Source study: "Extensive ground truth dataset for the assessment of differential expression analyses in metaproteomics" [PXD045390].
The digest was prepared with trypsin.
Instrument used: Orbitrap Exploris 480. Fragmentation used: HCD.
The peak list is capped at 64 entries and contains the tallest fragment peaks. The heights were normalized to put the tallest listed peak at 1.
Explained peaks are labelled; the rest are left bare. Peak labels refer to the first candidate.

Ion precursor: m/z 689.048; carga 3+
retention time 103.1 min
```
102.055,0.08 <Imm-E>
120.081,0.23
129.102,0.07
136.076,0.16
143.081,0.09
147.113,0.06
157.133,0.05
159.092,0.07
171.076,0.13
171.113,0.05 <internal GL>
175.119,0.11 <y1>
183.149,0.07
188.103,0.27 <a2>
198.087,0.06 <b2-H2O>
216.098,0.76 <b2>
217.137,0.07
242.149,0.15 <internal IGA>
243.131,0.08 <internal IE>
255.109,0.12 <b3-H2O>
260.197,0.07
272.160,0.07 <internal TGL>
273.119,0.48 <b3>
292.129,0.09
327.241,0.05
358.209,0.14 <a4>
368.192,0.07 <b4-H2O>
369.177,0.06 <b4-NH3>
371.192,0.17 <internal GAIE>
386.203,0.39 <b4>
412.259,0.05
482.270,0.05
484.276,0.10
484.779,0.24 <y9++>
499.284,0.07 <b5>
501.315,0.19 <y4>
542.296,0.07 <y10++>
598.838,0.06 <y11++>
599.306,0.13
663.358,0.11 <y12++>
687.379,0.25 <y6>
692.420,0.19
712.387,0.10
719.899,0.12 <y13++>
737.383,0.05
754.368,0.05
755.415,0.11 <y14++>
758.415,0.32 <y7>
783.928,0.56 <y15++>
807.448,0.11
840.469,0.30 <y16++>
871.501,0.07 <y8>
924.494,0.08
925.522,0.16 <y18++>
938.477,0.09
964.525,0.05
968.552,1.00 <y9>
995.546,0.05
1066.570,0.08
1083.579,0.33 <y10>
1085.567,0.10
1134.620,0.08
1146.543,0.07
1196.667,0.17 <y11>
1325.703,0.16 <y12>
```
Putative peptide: NTGLIGAIELDPIAGEPTKR
Est. probability: 99%
Could also be: none
PTMs: none
Bond coverage: 15 of 19
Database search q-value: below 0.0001